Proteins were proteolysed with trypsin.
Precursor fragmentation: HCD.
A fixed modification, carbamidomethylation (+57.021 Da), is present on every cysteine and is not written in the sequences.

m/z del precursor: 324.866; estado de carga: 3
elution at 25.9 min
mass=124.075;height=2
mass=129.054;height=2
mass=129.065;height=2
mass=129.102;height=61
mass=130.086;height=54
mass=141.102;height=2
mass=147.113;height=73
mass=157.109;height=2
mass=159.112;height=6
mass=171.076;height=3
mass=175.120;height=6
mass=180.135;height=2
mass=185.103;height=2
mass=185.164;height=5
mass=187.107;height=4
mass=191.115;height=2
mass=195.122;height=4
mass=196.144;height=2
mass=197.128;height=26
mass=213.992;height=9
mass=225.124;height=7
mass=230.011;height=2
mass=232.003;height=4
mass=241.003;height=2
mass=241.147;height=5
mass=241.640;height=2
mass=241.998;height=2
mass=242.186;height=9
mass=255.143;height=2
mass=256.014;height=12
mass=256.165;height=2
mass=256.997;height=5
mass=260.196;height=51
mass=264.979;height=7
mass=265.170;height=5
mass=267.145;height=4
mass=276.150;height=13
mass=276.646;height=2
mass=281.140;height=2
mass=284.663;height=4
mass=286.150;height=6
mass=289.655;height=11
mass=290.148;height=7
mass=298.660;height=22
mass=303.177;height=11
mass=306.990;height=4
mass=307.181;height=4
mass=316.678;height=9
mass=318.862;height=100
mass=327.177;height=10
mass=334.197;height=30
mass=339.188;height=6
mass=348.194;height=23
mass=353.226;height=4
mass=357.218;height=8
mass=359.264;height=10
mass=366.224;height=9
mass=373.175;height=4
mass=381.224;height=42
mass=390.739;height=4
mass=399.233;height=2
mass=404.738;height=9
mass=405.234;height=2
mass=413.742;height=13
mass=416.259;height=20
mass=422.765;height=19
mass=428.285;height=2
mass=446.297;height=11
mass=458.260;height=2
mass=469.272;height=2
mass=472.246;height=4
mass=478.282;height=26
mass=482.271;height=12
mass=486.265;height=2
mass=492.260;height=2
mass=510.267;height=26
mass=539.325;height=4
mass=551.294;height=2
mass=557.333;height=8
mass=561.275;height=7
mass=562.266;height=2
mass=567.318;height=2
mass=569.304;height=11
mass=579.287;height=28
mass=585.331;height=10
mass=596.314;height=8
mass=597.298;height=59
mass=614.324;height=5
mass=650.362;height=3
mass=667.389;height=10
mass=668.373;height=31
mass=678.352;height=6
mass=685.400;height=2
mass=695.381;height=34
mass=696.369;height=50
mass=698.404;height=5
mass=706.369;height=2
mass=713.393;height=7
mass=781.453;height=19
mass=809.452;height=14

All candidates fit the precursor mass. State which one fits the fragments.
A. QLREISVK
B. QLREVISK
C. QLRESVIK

Best fit: C
Matches among the b and y ions: 5 for A, 5 for B and 10 for C.

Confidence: 99%
Matched peaks: 147.113: y1; 260.196: y2; 359.264: y3; 180.135: y3^2+; 446.297: y4; 366.224: y6^2+; 422.765: y7^2+; 614.324: b5; 713.393: b6; 413.742: b7^2+; 129.102: y1-18; 130.086: y1-17; 242.186: y2-18; 428.285: y4-18; 557.333: y5-18; 357.218: y6-18^2+; 225.124: b2-17; 381.224: b3-17; 191.115: b3-17^2+; 510.267: b4-17; 255.143: b4-18^2+; 596.314: b5-18; 597.298: b5-17; 298.660: b5-18^2+; 695.381: b6-18; 696.369: b6-17; 348.194: b6-18^2+; 809.452: b7-17; 404.738: b7-18^2+; 685.400: a6; 318.862: p-18^3+; 159.112: internal SV-28; 187.107: internal SV; 286.150: internal RE; 399.233: internal LRE; 486.265: internal LRES